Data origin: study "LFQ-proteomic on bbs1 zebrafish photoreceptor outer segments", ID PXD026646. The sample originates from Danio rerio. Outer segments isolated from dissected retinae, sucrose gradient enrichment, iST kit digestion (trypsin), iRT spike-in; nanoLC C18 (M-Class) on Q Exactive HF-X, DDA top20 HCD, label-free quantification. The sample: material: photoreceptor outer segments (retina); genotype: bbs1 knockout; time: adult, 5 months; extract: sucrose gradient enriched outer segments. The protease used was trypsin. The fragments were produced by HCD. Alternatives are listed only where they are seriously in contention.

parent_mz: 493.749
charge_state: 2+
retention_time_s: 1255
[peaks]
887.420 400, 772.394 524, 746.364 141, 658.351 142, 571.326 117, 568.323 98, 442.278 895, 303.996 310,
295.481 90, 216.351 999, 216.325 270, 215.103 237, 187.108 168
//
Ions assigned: 187.108 is a2; 215.103 is b2; 442.278 is y4; 571.326 is y5; 658.351 is y6; 772.394 is y7; 887.420 is y8
Sequence: VDNSEPIGR
Confidence in the match: secure
Formula: C40H67N13O16
Calculated monoisotopic mass: 985.4829 Da
Backbone bonds with an ion: 5 of 8
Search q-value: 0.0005
Protein: Heat shock protein 90, alpha (cytosolic), class A member 1, Tandem duplicate 2 (hsp90aa1.2, Q5RG12)
Protein positions: 172-180
Taxon: Danio rerio
Observed mass: 985.483 Da
Order not fixed by the main ion series: P6-R9